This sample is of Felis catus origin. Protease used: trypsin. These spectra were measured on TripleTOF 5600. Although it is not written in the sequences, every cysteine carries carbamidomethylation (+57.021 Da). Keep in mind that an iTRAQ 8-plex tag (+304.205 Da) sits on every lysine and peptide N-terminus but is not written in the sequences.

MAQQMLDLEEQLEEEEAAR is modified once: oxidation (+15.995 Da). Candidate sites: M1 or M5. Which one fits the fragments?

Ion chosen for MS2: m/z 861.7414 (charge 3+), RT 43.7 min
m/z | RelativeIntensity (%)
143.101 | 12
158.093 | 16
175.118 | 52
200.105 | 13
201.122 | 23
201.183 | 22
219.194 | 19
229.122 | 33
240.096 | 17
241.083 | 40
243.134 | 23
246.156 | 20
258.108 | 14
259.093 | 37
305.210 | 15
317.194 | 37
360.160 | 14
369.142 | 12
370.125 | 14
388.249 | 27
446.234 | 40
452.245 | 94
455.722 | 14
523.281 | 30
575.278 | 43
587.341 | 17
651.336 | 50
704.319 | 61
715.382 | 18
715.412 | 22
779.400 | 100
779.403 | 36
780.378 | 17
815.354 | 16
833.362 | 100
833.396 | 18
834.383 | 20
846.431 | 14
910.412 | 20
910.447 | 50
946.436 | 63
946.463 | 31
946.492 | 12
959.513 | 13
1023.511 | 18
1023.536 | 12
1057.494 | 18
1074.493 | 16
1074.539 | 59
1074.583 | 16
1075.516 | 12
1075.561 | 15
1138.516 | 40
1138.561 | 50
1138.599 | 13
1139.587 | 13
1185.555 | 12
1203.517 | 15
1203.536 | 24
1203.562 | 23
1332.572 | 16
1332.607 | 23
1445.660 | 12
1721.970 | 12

The site is M1, that is, M(+15.99)AQQMLDLEEQLEEEEAAR. The signal assigned to b1 at 452.245, b3 at 651.336 and b4 at 779.403 is compatible with M1 and not with M5.

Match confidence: almost certain, 99%
Peak assignments: 158.09: y1-NH3, 175.12: y1, 240.10: internal EQ-H2O, 241.08: internal EE-H2O, 243.13: internal LE, 246.16: y2, 258.11: internal EQ, 259.09: internal EE, 305.21: whole tag, 317.19: y3, 360.16: internal MLD, 446.23: y4, 452.25: b1, 523.28: b2, 575.28: y5, 587.34: b3-CH4SO, 651.34: b3, 704.32: y6, 779.40: b4, 815.35: y7-H2O, 833.36: y7, 910.45: b5, 946.44: y8, 1023.54: b6, 1057.49: y9-NH3, 1074.49: y9, 1138.56: b7, 1185.56: y10-H2O, 1203.54: y10, 1332.61: y11, 1445.66: y12